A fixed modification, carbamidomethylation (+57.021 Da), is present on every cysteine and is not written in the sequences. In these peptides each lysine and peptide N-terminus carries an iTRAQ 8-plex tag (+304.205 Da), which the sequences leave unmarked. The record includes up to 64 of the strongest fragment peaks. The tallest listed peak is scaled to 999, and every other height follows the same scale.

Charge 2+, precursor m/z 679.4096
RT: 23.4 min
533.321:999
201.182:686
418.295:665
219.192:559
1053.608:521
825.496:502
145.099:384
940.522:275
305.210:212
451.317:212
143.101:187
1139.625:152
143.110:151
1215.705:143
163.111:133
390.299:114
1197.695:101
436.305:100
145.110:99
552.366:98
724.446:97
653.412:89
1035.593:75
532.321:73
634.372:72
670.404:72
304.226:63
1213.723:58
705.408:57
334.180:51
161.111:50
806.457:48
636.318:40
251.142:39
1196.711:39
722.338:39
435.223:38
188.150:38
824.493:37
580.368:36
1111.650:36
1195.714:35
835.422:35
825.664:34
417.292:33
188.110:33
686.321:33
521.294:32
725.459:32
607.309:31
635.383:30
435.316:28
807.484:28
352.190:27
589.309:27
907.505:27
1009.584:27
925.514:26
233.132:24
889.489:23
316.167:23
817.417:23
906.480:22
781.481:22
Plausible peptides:
- LN[+0.9840]TATTK (0.99)
Calculated mass: 1356.8074 Da; Precursor error: -2.0 ppm; Intensity explained: 44%; Bond coverage: 6 of 6; Precursor neutral mass: 1356.805 Da; Residues the ladder does not order: none
What each peak is:
305.210 intact tag
390.299 a1
418.295 b1
451.317 y1
533.321 b2
552.366 y2
634.372 b3
653.412 y3
670.404 p-H2O++
705.408 b4
724.446 y4
806.457 b5
807.484 y5-H2O
825.496 y5
889.489 b6-H2O
907.505 b6
940.522 y6

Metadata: Sampled organism(s): Penaeus vannamei. Sample conditions: material: hepatopancreas; treatment: white spot syndrome virus infection; time: 12 h post infection. Proteolysis: trypsin. The data come from Q Exactive HF.